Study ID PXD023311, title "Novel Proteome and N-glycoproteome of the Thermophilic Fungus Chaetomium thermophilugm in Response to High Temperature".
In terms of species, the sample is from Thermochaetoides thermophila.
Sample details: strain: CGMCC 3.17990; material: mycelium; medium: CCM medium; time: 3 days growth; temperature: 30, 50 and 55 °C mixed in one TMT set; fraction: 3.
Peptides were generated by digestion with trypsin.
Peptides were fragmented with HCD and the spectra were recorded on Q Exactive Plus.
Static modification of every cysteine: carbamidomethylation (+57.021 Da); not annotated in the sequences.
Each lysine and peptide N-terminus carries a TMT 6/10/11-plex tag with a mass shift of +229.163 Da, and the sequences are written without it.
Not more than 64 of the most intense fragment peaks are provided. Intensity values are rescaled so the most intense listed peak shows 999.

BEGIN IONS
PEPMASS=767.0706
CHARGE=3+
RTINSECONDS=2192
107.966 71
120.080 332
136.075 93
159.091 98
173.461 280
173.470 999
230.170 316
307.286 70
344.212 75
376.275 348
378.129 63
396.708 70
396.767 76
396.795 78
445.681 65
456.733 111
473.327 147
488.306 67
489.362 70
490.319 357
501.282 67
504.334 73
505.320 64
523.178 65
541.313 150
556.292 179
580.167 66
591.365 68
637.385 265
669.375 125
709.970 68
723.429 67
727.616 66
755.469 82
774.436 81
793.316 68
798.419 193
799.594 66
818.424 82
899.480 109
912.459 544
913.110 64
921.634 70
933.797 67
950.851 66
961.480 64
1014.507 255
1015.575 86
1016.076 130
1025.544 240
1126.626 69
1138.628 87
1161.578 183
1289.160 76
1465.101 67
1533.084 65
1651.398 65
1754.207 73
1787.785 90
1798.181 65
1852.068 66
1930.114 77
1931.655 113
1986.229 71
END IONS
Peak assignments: imm(F) = 120.08, intact tag = 230.17, b1 = 344.21, y1 = 376.28, int(FDD) = 378.13, y2 = 490.32, b3 = 556.29, y3 = 637.39, b4 = 669.38, b5 = 798.42, y5 = 899.48, b6 = 912.46, y6 = 1014.51, b7 = 1025.54, b8 = 1138.63, y7 = 1161.58
Best candidate: NPDLENLLFDDFFNK
Assignment confidence: firm
Cleavages seen: 12 of 14 | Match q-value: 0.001 | Protein: 6-phosphogluconate dehydrogenase, decarboxylating (CTHT_0060270, G0SEZ8) | Protein positions: 421-435